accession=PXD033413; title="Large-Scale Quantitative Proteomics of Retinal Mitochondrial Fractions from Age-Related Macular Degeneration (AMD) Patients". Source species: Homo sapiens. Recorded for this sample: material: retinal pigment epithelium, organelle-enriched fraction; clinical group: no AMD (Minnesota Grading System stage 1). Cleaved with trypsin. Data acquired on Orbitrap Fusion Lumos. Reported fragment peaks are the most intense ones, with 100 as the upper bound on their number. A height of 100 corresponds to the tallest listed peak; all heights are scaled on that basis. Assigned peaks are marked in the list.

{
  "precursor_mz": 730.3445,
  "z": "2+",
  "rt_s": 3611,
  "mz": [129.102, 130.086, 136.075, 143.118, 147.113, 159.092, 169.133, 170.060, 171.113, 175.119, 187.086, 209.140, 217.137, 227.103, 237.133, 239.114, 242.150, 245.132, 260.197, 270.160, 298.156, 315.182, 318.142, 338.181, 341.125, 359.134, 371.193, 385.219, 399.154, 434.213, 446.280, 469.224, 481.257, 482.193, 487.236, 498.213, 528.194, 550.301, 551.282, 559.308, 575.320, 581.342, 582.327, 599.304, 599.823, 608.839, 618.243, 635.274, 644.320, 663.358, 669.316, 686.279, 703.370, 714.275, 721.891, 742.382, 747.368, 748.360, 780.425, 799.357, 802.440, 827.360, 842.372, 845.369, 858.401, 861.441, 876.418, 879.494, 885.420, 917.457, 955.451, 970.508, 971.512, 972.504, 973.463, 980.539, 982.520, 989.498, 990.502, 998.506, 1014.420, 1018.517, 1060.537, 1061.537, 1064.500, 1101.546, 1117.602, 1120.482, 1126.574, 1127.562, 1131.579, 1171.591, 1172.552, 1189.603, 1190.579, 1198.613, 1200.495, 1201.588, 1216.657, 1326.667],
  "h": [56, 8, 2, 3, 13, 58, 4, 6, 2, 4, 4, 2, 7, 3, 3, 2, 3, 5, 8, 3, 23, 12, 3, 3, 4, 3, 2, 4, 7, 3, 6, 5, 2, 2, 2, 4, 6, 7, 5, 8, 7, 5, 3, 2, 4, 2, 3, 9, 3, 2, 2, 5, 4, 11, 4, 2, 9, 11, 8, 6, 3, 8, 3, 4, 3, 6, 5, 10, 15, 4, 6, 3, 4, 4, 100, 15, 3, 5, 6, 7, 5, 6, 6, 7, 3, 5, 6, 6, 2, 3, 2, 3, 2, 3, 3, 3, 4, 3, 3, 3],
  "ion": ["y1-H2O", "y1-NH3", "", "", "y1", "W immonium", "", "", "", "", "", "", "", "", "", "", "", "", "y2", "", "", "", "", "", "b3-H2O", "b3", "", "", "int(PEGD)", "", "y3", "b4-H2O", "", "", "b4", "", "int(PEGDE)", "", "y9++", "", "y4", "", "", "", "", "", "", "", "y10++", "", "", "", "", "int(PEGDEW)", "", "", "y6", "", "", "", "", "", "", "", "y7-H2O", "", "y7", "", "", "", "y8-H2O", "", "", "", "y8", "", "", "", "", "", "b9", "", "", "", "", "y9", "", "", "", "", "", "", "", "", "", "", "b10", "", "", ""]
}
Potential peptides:
1. GDWKPEGDEWLK	confident, 99%
PTMs: none
Formula: C67H94N16O21
Calculated monoisotopic mass: 1458.6779 Da
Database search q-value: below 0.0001
Protein: Trimeric intracellular cation channel type B (TMEM38B, Q9NVV0)
Position in protein: 167-178
Residues whose order the peaks leave open: G1-D2, G7-D8
Apparently also in the isolation window: RVEPVC[Carbamidomethyl]SGLQAQILHC[Carbamidomethyl]YR (3+, m/z 729.37): y1 175.119, y2 338.181, b3 385.219, y3 498.213, b5 581.342, y4 635.274, y5 748.360, y6 861.441, b8 885.420, y7 989.498, b9 998.506, y8 1060.537, b10 1126.574